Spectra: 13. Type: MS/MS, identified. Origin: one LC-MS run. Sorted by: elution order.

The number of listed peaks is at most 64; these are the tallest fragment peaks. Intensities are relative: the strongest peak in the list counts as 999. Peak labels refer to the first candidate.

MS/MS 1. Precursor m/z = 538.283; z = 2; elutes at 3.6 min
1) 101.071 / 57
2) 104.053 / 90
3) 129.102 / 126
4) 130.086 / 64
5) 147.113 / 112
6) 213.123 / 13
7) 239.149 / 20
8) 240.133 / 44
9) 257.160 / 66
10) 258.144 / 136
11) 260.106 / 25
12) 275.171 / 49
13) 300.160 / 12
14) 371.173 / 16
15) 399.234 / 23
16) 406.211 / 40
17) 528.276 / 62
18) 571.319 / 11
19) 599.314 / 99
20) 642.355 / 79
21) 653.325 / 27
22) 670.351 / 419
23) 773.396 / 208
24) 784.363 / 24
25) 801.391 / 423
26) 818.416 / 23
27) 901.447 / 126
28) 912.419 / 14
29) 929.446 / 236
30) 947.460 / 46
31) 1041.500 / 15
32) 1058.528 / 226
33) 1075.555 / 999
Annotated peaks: 1075.555 -> prec+, 801.391 -> b7+, 670.351 -> b6+, 929.446 -> b8+, 773.396 -> a7+, 258.144 -> y2-NH3+, 901.447 -> y8-H2O+, 129.102 -> y1-H2O+, 147.113 -> y1+, 599.314 -> b5+, 104.053 -> imm(M), 642.355 -> a6+, 257.160 -> y2-H2O+, 130.086 -> y1-NH3+, 528.276 -> b4+, 101.071 -> imm(Q), 275.171 -> y2+, 406.211 -> y3+, 653.325 -> b6-NH3+, 260.106 -> int. MQ, 784.363 -> b7-NH3+, 399.234 -> b3+, 912.419 -> b8-NH3+, 300.160 -> b5++, 571.319 -> a5+
Ranked matches:
- RLEEAAMQK (secure)
Bond coverage: 6 of 8
Precursor neutral mass: 1074.551 Da
Order not shown by the fragments: R1-E3

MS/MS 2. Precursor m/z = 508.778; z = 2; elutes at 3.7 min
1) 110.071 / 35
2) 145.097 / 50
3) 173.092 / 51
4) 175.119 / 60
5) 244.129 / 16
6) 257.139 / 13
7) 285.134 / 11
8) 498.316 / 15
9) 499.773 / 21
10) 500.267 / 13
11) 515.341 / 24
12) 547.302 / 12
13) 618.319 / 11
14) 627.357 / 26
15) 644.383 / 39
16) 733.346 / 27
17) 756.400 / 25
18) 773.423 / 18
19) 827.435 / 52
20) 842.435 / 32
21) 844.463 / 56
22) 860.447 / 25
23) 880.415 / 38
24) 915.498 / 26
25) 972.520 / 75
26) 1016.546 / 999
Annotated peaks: 1016.546 -> prec+, 175.119 -> y1+, 844.463 -> y7+, 827.435 -> y7-NH3+, 173.092 -> b2+, 145.097 -> a2+, 644.383 -> y5+, 842.435 -> b8+, 627.357 -> y5-NH3+, 915.498 -> y8+, 756.400 -> y6-NH3+, 515.341 -> y4+, 499.773 -> prec-H2O++, 773.423 -> y6+, 244.129 -> b3+, 498.316 -> y4-NH3+, 500.267 -> prec-NH3++
Ranked matches:
- TAAEEALRR (secure)
Bond coverage: 6 of 8
Precursor neutral mass: 1015.541 Da
Order not shown by the fragments: A6-R8

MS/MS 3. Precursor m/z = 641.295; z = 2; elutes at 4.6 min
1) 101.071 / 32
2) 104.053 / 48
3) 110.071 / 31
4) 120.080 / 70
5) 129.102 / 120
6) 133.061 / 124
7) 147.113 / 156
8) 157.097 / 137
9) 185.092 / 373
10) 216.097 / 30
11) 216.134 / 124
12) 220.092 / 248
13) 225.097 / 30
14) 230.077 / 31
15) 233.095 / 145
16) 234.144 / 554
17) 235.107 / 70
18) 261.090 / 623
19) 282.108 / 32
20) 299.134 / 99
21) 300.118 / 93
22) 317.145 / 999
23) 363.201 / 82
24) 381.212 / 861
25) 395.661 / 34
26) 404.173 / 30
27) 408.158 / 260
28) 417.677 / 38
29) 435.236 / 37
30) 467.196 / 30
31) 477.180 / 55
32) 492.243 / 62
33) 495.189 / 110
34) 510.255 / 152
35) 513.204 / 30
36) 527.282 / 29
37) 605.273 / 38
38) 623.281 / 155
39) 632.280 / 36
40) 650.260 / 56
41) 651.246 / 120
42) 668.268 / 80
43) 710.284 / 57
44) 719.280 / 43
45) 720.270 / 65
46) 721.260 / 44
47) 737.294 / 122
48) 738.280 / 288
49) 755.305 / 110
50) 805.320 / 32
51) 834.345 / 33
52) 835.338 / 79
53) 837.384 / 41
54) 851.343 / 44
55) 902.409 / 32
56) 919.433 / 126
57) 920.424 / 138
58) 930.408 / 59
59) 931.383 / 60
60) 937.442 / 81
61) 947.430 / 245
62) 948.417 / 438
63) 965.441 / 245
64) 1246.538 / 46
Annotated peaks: 317.145 -> y3+, 948.417 -> b9-NH3+, 185.092 -> int. SP, 738.280 -> b7-NH3+, 220.092 -> y2+, 947.430 -> b9-H2O+, 965.441 -> b9+, 510.255 -> y5-NH3+, 157.097 -> int. SP-CO, 133.061 -> y1+, 737.294 -> b7-H2O+, 651.246 -> b6-NH3+, 755.305 -> b7+, 299.134 -> y3-H2O+, 300.118 -> y3-NH3+, 937.442 -> a9+, 668.268 -> b6+, 835.338 -> b8-NH3+, 650.260 -> b6-H2O+, 417.677 -> b8-H2O++, 435.236 -> int. HSPL, 834.345 -> b8-H2O+, 101.071 -> a1+, 110.071 -> imm(H), 225.097 -> int. SH, 513.204 -> b5-H2O+, 216.097 -> b2+, 527.282 -> y5+
Ranked matches:
- QSNNSHSPLPSN (secure)
Bond coverage: 6 of 11
Precursor neutral mass: 1280.575 Da
Order not shown by the fragments: Q1-S2, N3-H6, P8-L9

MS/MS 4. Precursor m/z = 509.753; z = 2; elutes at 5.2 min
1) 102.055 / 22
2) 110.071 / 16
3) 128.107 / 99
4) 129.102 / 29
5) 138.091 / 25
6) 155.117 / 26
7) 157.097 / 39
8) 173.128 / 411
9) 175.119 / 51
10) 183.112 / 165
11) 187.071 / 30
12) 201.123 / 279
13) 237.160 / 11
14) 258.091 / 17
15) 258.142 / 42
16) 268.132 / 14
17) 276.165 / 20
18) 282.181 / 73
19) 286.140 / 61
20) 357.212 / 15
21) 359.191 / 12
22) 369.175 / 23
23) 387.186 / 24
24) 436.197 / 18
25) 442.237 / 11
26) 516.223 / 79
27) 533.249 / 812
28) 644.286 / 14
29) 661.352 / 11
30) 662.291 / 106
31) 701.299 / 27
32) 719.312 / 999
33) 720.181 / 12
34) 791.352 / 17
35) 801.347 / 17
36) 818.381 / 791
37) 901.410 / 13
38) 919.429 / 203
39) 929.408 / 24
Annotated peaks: 719.312 -> y6+, 533.249 -> y4+, 818.381 -> y7+, 173.128 -> a2+, 201.123 -> b2+, 919.429 -> y8+, 183.112 -> b2-H2O+, 662.291 -> y5+, 516.223 -> y4-NH3+, 282.181 -> b3-H2O+, 286.140 -> int. VGE, 175.119 -> y1+, 258.142 -> int. TVG, 157.097 -> int. VG, 187.071 -> int. GE, 129.102 -> int. VG-CO, 701.299 -> y6-H2O+, 387.186 -> int. TVGE, 102.055 -> imm(E), 276.165 -> y2+, 436.197 -> y3+, 258.091 -> int. PC(cam), 801.347 -> y7-NH3+, 357.212 -> b4+, 644.286 -> y5-H2O+, 901.410 -> y8-H2O+
Ranked matches:
- VTVGEPC(cam)TR (secure)
Bond coverage: 8 of 8
Precursor neutral mass: 1017.491 Da
Order not shown by the fragments: none

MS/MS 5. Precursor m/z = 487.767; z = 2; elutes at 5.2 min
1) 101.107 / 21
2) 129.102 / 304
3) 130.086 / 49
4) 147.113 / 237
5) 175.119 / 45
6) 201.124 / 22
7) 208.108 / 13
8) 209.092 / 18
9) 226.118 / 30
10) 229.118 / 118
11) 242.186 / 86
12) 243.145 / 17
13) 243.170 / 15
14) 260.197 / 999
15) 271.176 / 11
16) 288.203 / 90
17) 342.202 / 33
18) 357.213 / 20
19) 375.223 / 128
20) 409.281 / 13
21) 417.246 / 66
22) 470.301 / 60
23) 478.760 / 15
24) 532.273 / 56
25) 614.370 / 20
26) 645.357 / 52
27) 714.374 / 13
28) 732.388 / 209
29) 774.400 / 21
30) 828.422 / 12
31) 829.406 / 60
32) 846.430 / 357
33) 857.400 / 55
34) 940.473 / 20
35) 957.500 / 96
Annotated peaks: 846.430 -> y7+, 732.388 -> y6+, 288.203 -> y2+, 417.246 -> y3+, 829.406 -> y7-NH3+, 532.273 -> y4+, 645.357 -> y5+, 175.119 -> y1+, 226.118 -> b2-NH3+, 101.107 -> a1+, 243.145 -> b2+, 478.760 -> prec-H2O++, 714.374 -> y6-H2O+, 828.422 -> y7-H2O+, 271.176 -> y2-NH3+
Ranked matches:
- KNSLDELR (secure)
Bond coverage: 7 of 7
Precursor neutral mass: 973.519 Da
Order not shown by the fragments: none

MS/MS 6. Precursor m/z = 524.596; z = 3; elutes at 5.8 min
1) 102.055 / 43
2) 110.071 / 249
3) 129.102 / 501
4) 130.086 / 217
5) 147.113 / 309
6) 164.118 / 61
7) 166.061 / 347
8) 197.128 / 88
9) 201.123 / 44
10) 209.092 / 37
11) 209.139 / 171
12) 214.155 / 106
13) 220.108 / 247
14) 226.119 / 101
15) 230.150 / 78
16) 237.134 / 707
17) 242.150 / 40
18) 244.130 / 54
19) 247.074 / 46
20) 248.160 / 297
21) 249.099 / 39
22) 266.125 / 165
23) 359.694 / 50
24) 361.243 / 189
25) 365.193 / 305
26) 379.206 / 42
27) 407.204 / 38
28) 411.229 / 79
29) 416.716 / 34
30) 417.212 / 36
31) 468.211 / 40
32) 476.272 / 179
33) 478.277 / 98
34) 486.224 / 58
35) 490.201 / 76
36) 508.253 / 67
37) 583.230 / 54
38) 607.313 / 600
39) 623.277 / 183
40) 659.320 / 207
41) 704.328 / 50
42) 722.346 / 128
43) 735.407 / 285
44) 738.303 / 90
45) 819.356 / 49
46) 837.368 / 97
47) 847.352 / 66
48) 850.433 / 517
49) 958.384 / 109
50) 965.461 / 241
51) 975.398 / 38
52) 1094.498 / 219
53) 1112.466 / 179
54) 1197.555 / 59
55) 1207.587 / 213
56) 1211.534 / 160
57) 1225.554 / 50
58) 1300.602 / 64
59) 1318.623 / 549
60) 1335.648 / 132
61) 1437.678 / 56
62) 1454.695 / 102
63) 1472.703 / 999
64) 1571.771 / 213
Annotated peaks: 1472.703 -> y12+, 237.134 -> b2+, 607.313 -> b5+, 1318.623 -> y11-NH3+, 850.433 -> y7+, 129.102 -> y1-H2O+, 147.113 -> y1+, 365.193 -> b3+, 248.160 -> y2+, 735.407 -> y6+, 110.071 -> imm(H), 965.461 -> b8+, 1094.498 -> y9+, 130.086 -> y1-NH3+, 1207.587 -> y10+, 1571.771 -> prec+, 659.320 -> y11-H2O++, 361.243 -> y3+, 476.272 -> y4+, 209.139 -> a2+, 266.125 -> int. HQ, 1211.534 -> b10+, 1335.648 -> y11+, 722.346 -> b6+, 214.155 -> int. QL-CO, 1454.695 -> y12-H2O+, 478.277 -> b4+, 837.368 -> b7+, 230.150 -> y2-H2O+, 508.253 -> int. HQLE, 244.130 -> int. DK, 359.694 -> y6-NH3++, 819.356 -> b7-H2O+, 247.074 -> int. MD, 102.055 -> imm(E), 379.206 -> int. HQL, 242.150 -> int. QL, 416.716 -> y7-H2O++
Ranked matches:
- VHQLEDDKMDITK (secure)
Bond coverage: 12 of 12
Precursor neutral mass: 1570.766 Da
Order not shown by the fragments: none

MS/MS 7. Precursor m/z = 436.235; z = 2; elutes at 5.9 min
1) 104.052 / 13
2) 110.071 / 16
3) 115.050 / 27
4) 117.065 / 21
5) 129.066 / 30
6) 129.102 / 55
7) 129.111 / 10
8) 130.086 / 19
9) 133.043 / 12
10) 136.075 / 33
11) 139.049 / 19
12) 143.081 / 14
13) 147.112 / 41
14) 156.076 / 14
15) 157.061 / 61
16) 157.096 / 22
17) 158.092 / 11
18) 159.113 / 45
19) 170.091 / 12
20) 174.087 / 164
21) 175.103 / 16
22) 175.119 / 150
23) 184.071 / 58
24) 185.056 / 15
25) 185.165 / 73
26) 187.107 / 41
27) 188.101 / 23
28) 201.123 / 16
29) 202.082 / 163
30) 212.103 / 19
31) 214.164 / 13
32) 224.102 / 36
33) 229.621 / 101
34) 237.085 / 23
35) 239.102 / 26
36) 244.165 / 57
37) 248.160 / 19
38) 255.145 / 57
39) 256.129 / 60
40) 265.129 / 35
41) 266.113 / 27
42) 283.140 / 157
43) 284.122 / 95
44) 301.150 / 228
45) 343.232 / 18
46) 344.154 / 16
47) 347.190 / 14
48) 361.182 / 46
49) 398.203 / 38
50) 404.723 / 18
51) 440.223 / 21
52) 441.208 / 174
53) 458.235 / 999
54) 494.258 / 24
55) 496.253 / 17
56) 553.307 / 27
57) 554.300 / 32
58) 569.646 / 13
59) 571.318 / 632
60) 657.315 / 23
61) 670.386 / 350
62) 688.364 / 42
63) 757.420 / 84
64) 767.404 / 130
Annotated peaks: 458.235 -> y4+, 571.318 -> y5+, 670.386 -> y6+, 301.150 -> b3+, 441.208 -> y4-NH3+, 174.087 -> a2+, 202.082 -> b2+, 283.140 -> b3-H2O+, 175.119 -> y1+, 229.621 -> y4++, 284.122 -> b3-NH3+, 757.420 -> y7+, 184.071 -> b2-H2O+, 361.182 -> y3+, 159.113 -> int. SV-CO, 187.107 -> int. SV, 553.307 -> y5-H2O+, 494.258 -> b5-NH3+, 440.223 -> y4-H2O+, 344.154 -> y3-NH3+, 185.056 -> b2-NH3+, 158.092 -> y1-NH3+
Ranked matches:
- NSVLPGER (secure)
Bond coverage: 6 of 7
Precursor neutral mass: 870.455 Da
Order not shown by the fragments: G6-E7

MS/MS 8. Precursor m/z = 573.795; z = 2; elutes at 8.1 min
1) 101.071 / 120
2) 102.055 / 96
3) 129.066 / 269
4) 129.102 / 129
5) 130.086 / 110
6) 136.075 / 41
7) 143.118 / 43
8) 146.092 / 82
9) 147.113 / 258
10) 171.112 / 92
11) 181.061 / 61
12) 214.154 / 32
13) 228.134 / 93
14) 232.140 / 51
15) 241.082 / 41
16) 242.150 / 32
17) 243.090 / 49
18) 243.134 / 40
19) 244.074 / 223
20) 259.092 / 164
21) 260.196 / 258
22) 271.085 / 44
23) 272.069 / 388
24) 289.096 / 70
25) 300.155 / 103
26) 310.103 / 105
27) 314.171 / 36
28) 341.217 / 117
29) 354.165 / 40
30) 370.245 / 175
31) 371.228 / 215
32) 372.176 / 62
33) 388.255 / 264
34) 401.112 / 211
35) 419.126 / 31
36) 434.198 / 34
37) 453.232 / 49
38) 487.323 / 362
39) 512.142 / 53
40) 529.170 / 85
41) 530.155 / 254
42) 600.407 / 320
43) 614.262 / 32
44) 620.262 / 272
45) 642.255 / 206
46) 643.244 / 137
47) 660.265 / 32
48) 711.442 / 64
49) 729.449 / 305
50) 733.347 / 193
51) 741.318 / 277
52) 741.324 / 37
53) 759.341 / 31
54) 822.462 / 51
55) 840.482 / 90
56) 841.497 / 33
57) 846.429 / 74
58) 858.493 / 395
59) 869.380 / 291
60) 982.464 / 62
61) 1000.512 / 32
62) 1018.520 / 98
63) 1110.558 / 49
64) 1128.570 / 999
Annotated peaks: 858.493 -> y7+, 272.069 -> b2-NH3+, 487.323 -> y4+, 600.407 -> y5+, 729.449 -> y6+, 869.380 -> b7-H2O+, 388.255 -> y3+, 147.113 -> y1+, 260.196 -> y2+, 530.155 -> b4-NH3+, 371.228 -> y3-NH3+, 401.112 -> b3-NH3+, 642.255 -> b5-H2O+, 370.245 -> y3-H2O+, 259.092 -> int. EE, 643.244 -> b5-NH3+, 129.102 -> y1-H2O+, 101.071 -> a1+, 341.217 -> int. LVQ, 130.086 -> y1-NH3+, 1018.520 -> y8+, 102.055 -> imm(E), 228.134 -> int. VQ, 840.482 -> y7-H2O+, 529.170 -> b4-H2O+, 289.096 -> b2+, 711.442 -> y6-H2O+, 372.176 -> int. EEL, 982.464 -> b8-H2O+, 271.085 -> b2-H2O+, 241.082 -> int. EE-H2O, 354.165 -> int. EEL-H2O, 243.134 -> int. EL, 741.324 -> b6-H2O+, 242.150 -> int. QI, 660.265 -> b5+, 214.154 -> int. QI-CO, 1000.512 -> y8-H2O+, 419.126 -> int. C(cam)EE
Ranked matches:
- QC(cam)EELVQIK (secure)
Bond coverage: 8 of 8
Precursor neutral mass: 1145.575 Da
Order not shown by the fragments: none

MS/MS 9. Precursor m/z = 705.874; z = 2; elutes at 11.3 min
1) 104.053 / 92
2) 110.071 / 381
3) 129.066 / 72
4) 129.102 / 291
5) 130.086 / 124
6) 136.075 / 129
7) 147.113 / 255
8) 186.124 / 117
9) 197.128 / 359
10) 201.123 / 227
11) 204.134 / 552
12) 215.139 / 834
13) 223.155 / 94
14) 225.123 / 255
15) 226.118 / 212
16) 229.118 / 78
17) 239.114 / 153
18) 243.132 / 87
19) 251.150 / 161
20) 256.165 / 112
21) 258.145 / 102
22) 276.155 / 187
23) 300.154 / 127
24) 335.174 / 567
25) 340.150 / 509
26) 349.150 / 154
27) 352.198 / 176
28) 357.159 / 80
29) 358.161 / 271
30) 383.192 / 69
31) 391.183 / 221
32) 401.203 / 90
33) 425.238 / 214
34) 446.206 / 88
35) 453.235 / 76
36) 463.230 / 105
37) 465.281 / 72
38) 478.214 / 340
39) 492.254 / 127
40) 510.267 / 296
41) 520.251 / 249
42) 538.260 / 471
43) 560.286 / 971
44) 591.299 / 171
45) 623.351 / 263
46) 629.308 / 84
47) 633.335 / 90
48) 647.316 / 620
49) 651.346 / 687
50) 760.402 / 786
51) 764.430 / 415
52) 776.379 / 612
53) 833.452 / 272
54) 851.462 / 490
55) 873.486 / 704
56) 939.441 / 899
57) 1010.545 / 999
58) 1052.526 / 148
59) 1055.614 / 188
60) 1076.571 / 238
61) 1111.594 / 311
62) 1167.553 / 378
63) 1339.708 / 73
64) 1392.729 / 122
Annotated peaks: 1010.545 -> y9+, 560.286 -> y5+, 215.139 -> int. LT, 760.402 -> y7+, 873.486 -> y8+, 651.346 -> b6+, 647.316 -> y6+, 335.174 -> y3+, 204.134 -> y2+, 851.462 -> b8+, 538.260 -> b5+, 764.430 -> b7+, 110.071 -> imm(H), 197.128 -> int. LT-H2O, 1111.594 -> y10+, 510.267 -> a5+, 129.102 -> y1-H2O+, 833.452 -> b8-H2O+, 623.351 -> a6+, 147.113 -> y1+, 520.251 -> b5-H2O+, 1076.571 -> b10+, 201.123 -> int. LS, 226.118 -> int. PQ, 352.198 -> int. LTH, 251.150 -> int. HL, 239.114 -> int. TH, 300.154 -> b3+, 130.086 -> y1-NH3+, 186.124 -> y2-H2O+, 463.230 -> y4+, 223.155 -> int. HL-CO, 104.053 -> imm(M), 633.335 -> b6-H2O+, 401.203 -> b4+, 446.206 -> y4-NH3+, 629.308 -> y6-H2O+, 357.159 -> int. PQM, 229.118 -> int. DL, 1339.708 -> y12+, 465.281 -> int. LTHL, 383.192 -> b4-H2O+
Ranked matches:
- ADLTHLLSPQMGK (secure)
Bond coverage: 11 of 12
Precursor neutral mass: 1409.733 Da
Order not shown by the fragments: D2-L3
Probable second peptide in the scan: EIDIYANLSDEK, charge 2, m/z 705.34; its peaks: 243.132 -> b2+, 276.155 -> y2+, 358.161 -> b3+, 391.183 -> y3+, 478.214 -> y4+, 591.299 -> y5+, 776.379 -> y7+, 939.441 -> y8+, 1052.526 -> y9+, 1167.553 -> y10+

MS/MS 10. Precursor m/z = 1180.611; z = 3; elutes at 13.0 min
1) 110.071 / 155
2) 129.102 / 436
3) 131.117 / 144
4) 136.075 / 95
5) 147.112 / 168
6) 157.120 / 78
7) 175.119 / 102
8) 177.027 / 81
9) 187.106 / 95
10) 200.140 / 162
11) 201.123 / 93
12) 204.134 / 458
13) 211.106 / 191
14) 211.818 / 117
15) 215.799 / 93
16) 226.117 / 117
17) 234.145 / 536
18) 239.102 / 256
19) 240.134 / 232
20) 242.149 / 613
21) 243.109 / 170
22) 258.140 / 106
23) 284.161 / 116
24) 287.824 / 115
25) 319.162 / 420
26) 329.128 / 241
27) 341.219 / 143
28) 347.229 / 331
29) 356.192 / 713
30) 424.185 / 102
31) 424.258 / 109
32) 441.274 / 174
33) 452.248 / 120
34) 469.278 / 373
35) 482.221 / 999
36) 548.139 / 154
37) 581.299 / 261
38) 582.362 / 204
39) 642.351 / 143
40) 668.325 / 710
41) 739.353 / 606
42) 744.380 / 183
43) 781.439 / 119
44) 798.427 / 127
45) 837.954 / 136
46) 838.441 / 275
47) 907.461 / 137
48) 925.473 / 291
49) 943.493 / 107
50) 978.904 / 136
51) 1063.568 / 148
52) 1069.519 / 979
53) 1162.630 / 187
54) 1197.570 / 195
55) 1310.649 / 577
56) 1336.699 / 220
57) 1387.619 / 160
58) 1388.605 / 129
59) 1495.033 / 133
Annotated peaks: 482.221 -> y4+, 1069.519 -> y11+, 356.192 -> b3+, 668.325 -> y6+, 242.149 -> b2+, 739.353 -> y7+, 1310.649 -> y13+, 204.134 -> y2+, 129.102 -> y1-H2O+, 319.162 -> y3+, 469.278 -> b4+, 925.473 -> y9+, 838.441 -> y8+, 581.299 -> y5+, 582.362 -> b5+, 1197.570 -> y12+, 243.109 -> int. QN, 147.112 -> y1+, 341.219 -> int. NIL, 907.461 -> y9-H2O+, 798.427 -> b7+, 452.248 -> b4-NH3+, 136.075 -> imm(Y), 187.106 -> y2-NH3+, 201.123 -> int. LS
Ranked matches:
- IQNILSEKPTVTTVYANNGSVLQGSSVASVYDGK (secure)
Bond coverage: 17 of 33
Precursor neutral mass: 3538.811 Da
Order not shown by the fragments: I1-Q2, S6-E7, K8-V21, G24-S25

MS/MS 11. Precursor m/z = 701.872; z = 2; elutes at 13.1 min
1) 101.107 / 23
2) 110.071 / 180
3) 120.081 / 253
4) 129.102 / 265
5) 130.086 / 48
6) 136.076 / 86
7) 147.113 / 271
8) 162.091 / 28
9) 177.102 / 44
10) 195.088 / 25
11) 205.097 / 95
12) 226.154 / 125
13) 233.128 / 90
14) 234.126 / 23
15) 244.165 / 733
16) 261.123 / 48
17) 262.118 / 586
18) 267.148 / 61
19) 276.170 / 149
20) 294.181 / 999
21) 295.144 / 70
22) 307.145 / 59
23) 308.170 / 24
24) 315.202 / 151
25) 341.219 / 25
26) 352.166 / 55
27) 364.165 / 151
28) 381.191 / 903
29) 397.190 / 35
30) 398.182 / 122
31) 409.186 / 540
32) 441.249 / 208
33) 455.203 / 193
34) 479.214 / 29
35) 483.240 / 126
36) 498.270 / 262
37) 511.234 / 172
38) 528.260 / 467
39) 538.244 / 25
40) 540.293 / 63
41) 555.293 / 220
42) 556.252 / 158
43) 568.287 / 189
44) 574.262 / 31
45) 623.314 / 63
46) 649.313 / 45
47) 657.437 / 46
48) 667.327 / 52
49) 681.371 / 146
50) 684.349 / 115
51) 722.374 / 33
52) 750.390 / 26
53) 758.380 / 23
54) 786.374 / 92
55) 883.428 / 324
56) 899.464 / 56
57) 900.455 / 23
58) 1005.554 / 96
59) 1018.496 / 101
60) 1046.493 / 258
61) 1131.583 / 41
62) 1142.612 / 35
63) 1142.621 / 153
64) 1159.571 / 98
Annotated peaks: 294.181 -> b3+, 244.165 -> y2+, 147.113 -> y1+, 129.102 -> y1-H2O+, 1046.493 -> b10+, 110.071 -> imm(H), 511.234 -> b5+, 276.170 -> b3-H2O+, 483.240 -> a5+, 226.154 -> y2-H2O+, 1018.496 -> a10+, 1159.571 -> b11+, 786.374 -> b7-H2O+, 667.327 -> b6+, 130.086 -> y1-NH3+, 1131.583 -> a11+, 101.107 -> imm(K)
Ranked matches:
- VPPC(cam)GRHGQGLPK (secure)
Bond coverage: 6 of 12
Precursor neutral mass: 1401.729 Da
Order not shown by the fragments: V1-P3, C4-G5, H7-G10

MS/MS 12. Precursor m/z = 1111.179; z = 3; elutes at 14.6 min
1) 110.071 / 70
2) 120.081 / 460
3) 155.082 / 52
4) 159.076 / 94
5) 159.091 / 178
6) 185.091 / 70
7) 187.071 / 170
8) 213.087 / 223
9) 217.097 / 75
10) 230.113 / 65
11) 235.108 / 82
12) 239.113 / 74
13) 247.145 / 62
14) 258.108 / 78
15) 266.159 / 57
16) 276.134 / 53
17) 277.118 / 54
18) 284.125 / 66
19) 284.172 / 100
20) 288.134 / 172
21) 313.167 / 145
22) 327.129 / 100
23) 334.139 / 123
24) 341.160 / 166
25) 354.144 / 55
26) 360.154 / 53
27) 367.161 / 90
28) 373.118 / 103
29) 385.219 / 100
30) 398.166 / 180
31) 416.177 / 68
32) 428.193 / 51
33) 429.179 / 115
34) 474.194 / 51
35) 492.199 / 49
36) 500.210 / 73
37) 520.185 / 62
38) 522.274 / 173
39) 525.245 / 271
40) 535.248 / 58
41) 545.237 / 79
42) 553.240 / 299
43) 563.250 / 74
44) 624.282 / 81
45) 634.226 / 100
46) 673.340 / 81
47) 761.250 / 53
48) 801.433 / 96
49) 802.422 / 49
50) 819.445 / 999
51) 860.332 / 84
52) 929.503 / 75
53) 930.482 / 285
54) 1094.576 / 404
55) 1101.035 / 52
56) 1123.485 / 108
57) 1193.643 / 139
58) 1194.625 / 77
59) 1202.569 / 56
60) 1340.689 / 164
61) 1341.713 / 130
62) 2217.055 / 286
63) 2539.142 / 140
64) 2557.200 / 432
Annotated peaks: 819.445 -> y7+, 120.081 -> imm(F), 2557.200 -> y22+, 1094.576 -> y9+, 553.240 -> int. PDPGW, 2217.055 -> y19+, 930.482 -> y8-NH3+, 213.087 -> int. PD, 159.091 -> imm(W), 522.274 -> y4+, 187.071 -> b2+, 341.160 -> int. PGW, 1193.643 -> y10+, 334.139 -> b3+, 373.118 -> int. PDC(cam), 385.219 -> y3+, 284.172 -> y2+, 634.226 -> int. PDC(cam)FN, 801.433 -> y7-H2O+, 159.076 -> a2+, 367.161 -> int. PDPG, 235.108 -> int. FS, 673.340 -> int. PSLHTH, 545.237 -> b6-H2O+, 929.503 -> y8-H2O+, 217.097 -> int. FS-H2O, 239.113 -> int. HT, 563.250 -> b6+, 185.091 -> int. PS, 110.071 -> imm(H), 284.125 -> int. APD, 230.113 -> int. SAA, 520.185 -> int. PDC(cam)F, 247.145 -> int. VF, 535.248 -> a6+, 266.159 -> y2-H2O+, 277.118 -> int. EF, 276.134 -> int. FQ, 155.082 -> int. PG, 474.194 -> b5-H2O+, 802.422 -> y7-NH3+
Ranked matches:
- GEFSAAPDPGWPDC(cam)FNSGVFVFQPSLHTHK (probable)
Bond coverage: 11 of 29
Precursor neutral mass: 3330.515 Da
Order not shown by the fragments: G1-E2, S4-A6, P7-D8, P9-W11, P12-F20, F22-Q23, P24-L26, H29-K30

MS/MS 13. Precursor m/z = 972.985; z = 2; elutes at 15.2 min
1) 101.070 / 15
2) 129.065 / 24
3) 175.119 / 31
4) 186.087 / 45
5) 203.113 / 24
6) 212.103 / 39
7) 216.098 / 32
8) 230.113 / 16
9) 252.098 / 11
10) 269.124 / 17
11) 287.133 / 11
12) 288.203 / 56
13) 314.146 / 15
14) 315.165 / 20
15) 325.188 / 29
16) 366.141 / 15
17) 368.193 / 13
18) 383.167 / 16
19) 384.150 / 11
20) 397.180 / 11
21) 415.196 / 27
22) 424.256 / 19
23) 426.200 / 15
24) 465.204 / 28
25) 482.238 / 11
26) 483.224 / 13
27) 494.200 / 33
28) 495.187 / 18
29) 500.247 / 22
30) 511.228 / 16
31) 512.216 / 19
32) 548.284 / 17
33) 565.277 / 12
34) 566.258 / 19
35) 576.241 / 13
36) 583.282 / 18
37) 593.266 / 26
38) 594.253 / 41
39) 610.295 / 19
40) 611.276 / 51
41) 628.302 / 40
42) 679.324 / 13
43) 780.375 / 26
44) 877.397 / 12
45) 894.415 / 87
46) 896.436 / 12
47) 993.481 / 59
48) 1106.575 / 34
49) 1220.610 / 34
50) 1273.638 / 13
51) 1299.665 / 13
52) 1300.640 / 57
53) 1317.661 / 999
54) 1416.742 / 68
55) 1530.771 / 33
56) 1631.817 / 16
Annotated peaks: 1317.661 -> y11+, 894.415 -> y7+, 1416.742 -> y12+, 993.481 -> y8+, 1300.640 -> y11-NH3+, 288.203 -> y2+, 611.276 -> b7-NH3+, 186.087 -> b3+, 628.302 -> b7+, 212.103 -> int. PN, 1106.575 -> y9+, 1220.610 -> y10+, 1530.771 -> y13+, 216.098 -> int. TN, 175.119 -> y1+, 325.188 -> int. PNL, 415.196 -> b5+, 780.375 -> y6+, 129.065 -> b2+, 315.165 -> int. TNV, 424.256 -> int. VPNL, 610.295 -> b7-H2O+, 512.216 -> b6-NH3+, 548.284 -> y4+, 269.124 -> int. GQT-H2O, 230.113 -> int. QT, 511.228 -> b6-H2O+, 1631.817 -> y14+, 314.146 -> b4+, 101.070 -> a2+, 1299.665 -> y11-H2O+, 679.324 -> y5+, 877.397 -> y7-NH3+, 397.180 -> b5-H2O+, 287.133 -> int. GQT
Ranked matches:
- GAGQTNVPNLVNTMMELR (secure)
Bond coverage: 15 of 17
Precursor neutral mass: 1943.955 Da
Order not shown by the fragments: G1-A2, M15-E16

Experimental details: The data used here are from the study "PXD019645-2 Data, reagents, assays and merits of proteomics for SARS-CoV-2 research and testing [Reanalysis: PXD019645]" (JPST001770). enzyme=trypsin. The peptides were measured on Orbitrap Fusion Lumos.